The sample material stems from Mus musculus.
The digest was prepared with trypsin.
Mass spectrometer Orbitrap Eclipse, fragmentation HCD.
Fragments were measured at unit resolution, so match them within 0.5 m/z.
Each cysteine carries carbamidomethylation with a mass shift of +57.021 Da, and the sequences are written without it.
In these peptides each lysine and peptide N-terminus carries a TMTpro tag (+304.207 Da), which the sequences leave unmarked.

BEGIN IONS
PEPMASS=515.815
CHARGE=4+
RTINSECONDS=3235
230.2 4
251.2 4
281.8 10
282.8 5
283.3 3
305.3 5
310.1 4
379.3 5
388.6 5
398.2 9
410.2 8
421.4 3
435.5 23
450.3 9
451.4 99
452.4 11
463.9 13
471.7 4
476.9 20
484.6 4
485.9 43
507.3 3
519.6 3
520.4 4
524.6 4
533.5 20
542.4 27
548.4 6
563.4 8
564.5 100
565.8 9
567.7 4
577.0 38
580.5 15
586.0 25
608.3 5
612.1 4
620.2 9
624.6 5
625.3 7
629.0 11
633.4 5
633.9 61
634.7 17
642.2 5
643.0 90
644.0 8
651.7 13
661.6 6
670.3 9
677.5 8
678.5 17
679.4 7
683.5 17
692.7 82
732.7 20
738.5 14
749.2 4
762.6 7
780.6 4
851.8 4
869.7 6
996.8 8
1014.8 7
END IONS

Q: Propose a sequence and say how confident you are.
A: NELAHTLSNVILK
Chance of being right: 99%

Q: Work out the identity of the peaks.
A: b5 2+ (435.5) | y1 (451.4) | y1 isotope (452.4) | b6-H2O 2+ (476.9) | b6 2+ (485.9) | a2 (520.4) | b7-H2O 2+ (533.5) | b7 2+ (542.4) | b2 (548.4) | y2 (564.5) | b8-H2O 2+ (577.0) | b8 2+ (586.0) | a3 (633.4) | b9-H2O 2+ (633.9) | b9 2+ (643.0) | b3 (661.6) | y3 (677.5) | b10-H2O 2+ (683.5) | b10 2+ (692.7) | b4 (732.7) | b11 2+ (749.2) | b5 (869.7)

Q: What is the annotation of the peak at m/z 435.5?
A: m/z 435.5 = b5 2+; the first 5 residues (NELAH), charge 2+.

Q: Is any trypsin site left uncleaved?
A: The peptide contains none.

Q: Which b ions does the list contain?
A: b2, b3, b4, b5, b6, b7, b8, b9, b10 and b11.

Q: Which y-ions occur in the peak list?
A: y1, y2 and y3.